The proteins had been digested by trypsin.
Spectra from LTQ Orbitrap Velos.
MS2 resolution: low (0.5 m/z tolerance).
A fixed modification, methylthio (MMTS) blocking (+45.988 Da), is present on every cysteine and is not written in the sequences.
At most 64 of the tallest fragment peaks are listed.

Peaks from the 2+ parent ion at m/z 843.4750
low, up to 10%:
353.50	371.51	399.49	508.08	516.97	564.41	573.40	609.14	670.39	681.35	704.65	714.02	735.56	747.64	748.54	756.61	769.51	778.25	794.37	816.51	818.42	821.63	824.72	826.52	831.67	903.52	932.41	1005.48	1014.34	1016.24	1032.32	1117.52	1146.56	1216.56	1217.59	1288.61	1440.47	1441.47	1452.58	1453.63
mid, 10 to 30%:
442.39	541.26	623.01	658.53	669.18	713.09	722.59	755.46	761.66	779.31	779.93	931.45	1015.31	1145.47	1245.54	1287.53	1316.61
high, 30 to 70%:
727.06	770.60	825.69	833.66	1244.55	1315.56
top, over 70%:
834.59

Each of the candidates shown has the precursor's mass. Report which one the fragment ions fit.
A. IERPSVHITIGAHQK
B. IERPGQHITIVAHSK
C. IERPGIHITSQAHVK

Choice B (IERPGQHITIVAHSK). The matched b and y ions number 8 for A, 22 for B and 7 for C.

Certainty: 99%
Peak identities: 442.39: y4; 541.26: y5; 623.01: b11 2+; 658.53: b12 2+; 681.35: b6; 722.59: y13 2+; 727.06: b13 2+; 755.46: y7; 756.61: y7 iso1; 770.60: b14 2+; 818.42: b7; 834.59: prec-H2O 2+; 931.45: b8; 932.41: b8 iso1; 1005.48: y9; 1014.34: b9-H2O; 1015.31: b9-NH3; 1016.24: b9-NH3 iso1; 1032.32: b9; 1117.52: a10; 1145.47: b10; 1146.56: b10 iso1; 1216.56: a11; 1244.55: b11; 1245.54: b11 iso1; 1287.53: y12; 1288.61: y12 iso1; 1315.56: b12; 1316.61: b12 iso1; 1452.58: b13; 1453.63: b13 iso1